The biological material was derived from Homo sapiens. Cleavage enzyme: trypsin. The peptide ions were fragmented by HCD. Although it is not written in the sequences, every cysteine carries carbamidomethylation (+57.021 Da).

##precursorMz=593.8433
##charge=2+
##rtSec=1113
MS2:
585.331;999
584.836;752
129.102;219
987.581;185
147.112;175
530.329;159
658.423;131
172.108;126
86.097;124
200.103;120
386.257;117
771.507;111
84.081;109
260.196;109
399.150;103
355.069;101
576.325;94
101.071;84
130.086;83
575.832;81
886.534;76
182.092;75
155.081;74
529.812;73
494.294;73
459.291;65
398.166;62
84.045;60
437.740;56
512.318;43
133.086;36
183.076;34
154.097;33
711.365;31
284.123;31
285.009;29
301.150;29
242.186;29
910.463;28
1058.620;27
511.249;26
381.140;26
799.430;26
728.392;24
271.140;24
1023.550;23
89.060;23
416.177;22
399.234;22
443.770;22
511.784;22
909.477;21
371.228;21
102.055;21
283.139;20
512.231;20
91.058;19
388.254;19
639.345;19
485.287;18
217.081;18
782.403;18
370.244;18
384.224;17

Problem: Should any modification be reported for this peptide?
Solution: None to report.

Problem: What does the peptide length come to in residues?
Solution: A total of 11 residues.

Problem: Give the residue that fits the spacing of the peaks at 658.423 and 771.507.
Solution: The step is 113.084; leucine or isoleucine (L/I) has residue mass 113.084 and matches it.

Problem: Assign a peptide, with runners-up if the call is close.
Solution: QATDLKAAQLK (0.99)

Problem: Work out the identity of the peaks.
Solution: [(84.045, "imm(Q-NH3)"), (84.081, "imm(K-NH3)"), (86.097, "imm(L/I)"), (101.071, "a1"), (129.102, "y1-H2O"), (130.086, "y1-NH3"), (147.112, "y1"), (172.108, "a2"), (182.092, "b2-H2O"), (183.076, "b2-NH3"), (200.103, "b2"), (217.081, "internal TD"), (242.186, "y2-H2O"), (260.196, "y2"), (271.140, "internal AAQ"), (283.139, "b3-H2O"), (284.123, "b3-NH3"), (301.150, "b3"), (370.244, "y3-H2O"), (371.228, "y3-NH3"), (384.224, "internal AAQL"), (386.257, "y7^2+"), (388.254, "y3"), (398.166, "b4-H2O"), (399.150, "b4-NH3"), (399.234, "internal KAAQ"), (416.177, "b4"), (443.770, "y8^2+"), (459.291, "y4"), (485.287, "y9-H2O^2+"), (494.294, "y9^2+"), (511.249, "b5-H2O"), (511.784, "b10-H2O^2+"), (512.231, "b5-NH3"), (529.812, "y10^2+"), (530.329, "y5"), (584.836, "p-H2O^2+"), (585.331, "p-NH3^2+"), (639.345, "b6-H2O"), (658.423, "y6"), (711.365, "b7-NH3"), (728.392, "b7"), (771.507, "y7"), (782.403, "b8-NH3"), (799.430, "b8"), (886.534, "y8"), (909.477, "b9-H2O"), (910.463, "b9-NH3"), (987.581, "y9"), (1023.550, "b10-NH3"), (1058.620, "y10")]